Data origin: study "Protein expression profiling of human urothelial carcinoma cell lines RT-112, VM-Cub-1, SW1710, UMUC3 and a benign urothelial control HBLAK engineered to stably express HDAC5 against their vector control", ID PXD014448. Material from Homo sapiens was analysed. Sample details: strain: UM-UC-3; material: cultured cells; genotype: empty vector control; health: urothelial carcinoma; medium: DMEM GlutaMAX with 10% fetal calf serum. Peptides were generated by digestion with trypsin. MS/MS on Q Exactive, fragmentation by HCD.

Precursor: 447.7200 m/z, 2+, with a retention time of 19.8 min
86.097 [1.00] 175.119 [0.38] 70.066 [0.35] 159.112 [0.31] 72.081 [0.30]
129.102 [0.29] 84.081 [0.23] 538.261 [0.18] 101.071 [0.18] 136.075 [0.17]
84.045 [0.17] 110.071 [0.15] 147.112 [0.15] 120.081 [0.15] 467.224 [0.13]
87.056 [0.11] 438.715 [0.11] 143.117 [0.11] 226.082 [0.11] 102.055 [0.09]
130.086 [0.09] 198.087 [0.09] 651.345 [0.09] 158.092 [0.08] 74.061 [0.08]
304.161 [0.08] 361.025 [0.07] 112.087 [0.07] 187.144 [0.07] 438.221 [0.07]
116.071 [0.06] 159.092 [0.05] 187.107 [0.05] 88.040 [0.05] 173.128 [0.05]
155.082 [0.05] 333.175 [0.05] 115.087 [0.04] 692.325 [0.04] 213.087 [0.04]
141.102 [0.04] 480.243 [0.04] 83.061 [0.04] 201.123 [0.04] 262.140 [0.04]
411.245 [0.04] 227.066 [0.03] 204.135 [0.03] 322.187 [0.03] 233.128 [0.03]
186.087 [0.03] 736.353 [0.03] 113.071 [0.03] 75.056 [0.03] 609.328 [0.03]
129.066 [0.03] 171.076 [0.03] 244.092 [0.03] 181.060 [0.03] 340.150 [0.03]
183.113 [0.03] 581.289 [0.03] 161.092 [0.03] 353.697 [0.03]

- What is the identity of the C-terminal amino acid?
  R = arginine.

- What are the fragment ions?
  175.12 y1, 304.16 y2, 467.22 y3, 538.26 y4, 651.35 y5, 244.09 b2, 158.09 y1-NH3, 226.08 b2-H2O, 227.07 b2-NH3, 340.15 b3-NH3, 101.07 a1, 438.72 precursor-H2O²⁺, 84.05 immonium E-H2O, 86.10 immonium L/I, 88.04 immonium D, 102.06 immonium E, 112.09 immonium R-NH3, 136.08 immonium Y

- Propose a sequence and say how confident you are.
  QDLAYER (99%)

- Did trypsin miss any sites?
  Zero missed sites.

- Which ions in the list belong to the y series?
  y1, y2, y3, y4 and y5.

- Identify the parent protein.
  Eukaryotic translation initiation factor 3 subunit L (EIF3L, Q9Y262), residues 32 to 38.

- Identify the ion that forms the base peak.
  At m/z 86.097: immonium L/I, corresponding to the immonium ion of leucine or isoleucine.